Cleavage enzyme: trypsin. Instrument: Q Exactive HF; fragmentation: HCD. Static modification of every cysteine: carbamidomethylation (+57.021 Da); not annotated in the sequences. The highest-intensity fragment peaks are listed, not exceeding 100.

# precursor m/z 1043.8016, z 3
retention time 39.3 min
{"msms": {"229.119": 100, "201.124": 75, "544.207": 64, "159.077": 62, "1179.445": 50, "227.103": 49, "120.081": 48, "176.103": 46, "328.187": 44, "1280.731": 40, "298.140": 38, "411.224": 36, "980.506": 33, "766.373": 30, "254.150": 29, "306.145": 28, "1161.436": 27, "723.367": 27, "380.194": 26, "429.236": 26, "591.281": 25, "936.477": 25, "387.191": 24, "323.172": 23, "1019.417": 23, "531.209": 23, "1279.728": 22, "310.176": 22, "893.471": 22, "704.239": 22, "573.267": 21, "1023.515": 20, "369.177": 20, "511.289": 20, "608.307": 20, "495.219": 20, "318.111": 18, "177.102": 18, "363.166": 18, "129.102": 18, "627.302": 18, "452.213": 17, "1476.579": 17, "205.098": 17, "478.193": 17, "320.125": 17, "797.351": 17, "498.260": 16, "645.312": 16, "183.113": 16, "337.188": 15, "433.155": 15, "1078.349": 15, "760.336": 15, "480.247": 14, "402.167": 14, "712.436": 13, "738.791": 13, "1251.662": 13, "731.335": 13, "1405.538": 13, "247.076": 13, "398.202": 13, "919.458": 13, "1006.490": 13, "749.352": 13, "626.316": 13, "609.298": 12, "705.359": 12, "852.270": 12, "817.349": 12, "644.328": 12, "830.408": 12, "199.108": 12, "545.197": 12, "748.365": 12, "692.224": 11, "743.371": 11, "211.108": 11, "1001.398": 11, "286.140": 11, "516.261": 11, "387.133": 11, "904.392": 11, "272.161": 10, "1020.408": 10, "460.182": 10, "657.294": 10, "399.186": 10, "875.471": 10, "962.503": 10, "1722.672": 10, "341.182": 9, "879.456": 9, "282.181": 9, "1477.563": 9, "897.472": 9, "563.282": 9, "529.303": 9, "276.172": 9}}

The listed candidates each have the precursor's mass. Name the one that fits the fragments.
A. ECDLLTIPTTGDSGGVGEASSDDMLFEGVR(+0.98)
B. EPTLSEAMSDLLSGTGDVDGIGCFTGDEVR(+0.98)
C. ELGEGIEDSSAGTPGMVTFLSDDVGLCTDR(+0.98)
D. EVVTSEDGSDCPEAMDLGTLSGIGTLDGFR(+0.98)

Result: D, EVVTSEDGSDCPEAMDLGTLSGIGTLDGFR(+0.98).

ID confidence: 0.90
Peaks accounted for:
* 229.119 = b2
* 201.124 = a2
* 544.207 = internal-PEAMD
* 159.077 = y1-NH3
* 1179.445 = b11
* 227.103 = internal-PE
* 120.081 = imm. F
* 176.103 = y1
* 328.187 = b3
* 298.140 = internal-PEA
* 411.224 = b4-H2O
* 766.373 = y7
* 254.150 = internal-LGT-H2O
* 306.145 = y2-NH3
* 1161.436 = b11-H2O
* 380.194 = y3
* 429.236 = b4
* 591.281 = y5-NH3
* 936.477 = y9
* 387.191 = internal-DLGT
* 323.172 = y2
* 1019.417 = b10
* 310.176 = b3-H2O
* 1023.515 = y10
* 608.307 = y5
* 495.219 = y4
* 318.111 = internal-AMD
* 177.102 = internal-GF-CO
* 363.166 = y3-NH3
* 627.302 = b6-H2O
* 1476.579 = b14
* 205.098 = internal-GF
* 478.193 = y4-NH3
* 320.125 = internal-DGF
* 498.260 = b5-H2O
* 645.312 = b6
* 433.155 = internal-TSED
* 760.336 = b7
* 1405.538 = b13
* 247.076 = internal-MD
* 919.458 = y9-NH3
* 1006.490 = y10-NH3
* 749.352 = y7-NH3
* 817.349 = b8
* 199.108 = internal-PE-CO
* 748.365 = y7-H2O
* 211.108 = b2-H2O
* 1001.398 = b10-H2O
* 286.140 = internal-DLG
* 516.261 = b5
* 387.133 = internal-CPE
* 904.392 = b9
* 272.161 = internal-LGT
* 657.294 = internal-PEAMDL
* 879.456 = y8